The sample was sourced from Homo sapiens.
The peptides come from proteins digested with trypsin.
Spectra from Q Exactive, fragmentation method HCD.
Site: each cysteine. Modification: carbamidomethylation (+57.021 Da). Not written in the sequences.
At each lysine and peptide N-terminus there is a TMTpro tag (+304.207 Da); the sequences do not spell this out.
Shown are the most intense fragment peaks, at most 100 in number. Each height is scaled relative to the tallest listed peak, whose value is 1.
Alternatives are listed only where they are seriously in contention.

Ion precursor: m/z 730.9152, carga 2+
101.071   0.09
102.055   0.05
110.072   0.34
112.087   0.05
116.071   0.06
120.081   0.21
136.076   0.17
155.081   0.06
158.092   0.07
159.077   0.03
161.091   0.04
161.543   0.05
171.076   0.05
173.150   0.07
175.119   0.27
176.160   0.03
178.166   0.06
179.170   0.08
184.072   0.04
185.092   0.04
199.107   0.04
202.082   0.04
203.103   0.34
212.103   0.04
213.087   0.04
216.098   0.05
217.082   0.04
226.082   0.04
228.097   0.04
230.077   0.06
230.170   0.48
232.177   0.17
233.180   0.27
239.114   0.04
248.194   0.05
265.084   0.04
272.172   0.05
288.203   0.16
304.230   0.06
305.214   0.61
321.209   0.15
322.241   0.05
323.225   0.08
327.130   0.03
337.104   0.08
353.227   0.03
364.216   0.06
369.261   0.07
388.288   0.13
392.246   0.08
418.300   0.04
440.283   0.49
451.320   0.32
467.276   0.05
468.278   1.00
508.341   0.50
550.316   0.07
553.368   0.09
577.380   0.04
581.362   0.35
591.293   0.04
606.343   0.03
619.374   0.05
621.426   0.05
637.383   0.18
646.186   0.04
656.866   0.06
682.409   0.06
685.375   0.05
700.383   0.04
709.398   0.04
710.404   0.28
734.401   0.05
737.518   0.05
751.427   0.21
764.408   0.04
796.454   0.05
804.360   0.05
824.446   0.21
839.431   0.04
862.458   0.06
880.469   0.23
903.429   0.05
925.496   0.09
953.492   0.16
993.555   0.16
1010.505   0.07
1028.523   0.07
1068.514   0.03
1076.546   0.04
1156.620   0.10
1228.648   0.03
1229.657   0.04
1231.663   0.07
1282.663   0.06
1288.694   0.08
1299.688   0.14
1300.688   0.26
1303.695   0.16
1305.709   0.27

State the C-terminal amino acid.
K (lysine).

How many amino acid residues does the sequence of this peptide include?
7 residues in total.

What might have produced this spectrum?
YIENEGK
How sure: 0.98

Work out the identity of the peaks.
451.320 -> y1; 508.341 -> y2; 637.383 -> y3; 751.427 -> y4; 880.469 -> y5; 993.555 -> y6; 468.278 -> b1; 581.362 -> b2; 710.404 -> b3; 824.446 -> b4; 953.492 -> b5; 1010.505 -> b6; 619.374 -> y3-H2O; 734.401 -> y4-NH3; 862.458 -> y5-H2O; 440.283 -> a1; 553.368 -> a2; 682.409 -> a3; 796.454 -> a4; 925.496 -> a5; 102.055 -> Imm-E; 136.076 -> Imm-Y; 305.214 -> intact tag

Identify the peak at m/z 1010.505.
The peak at m/z 1010.505 is assigned to b6, which represents the first 6 residues (YIENEG), charge 1+.

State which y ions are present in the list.
y1, y2, y3, y4, y5 and y6.

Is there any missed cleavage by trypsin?
Count: 0.

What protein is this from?
Heat shock 70 kDa protein 4L (HSPA4L, O95757), residues 600 to 606; it is shared, with other genes numbering 2.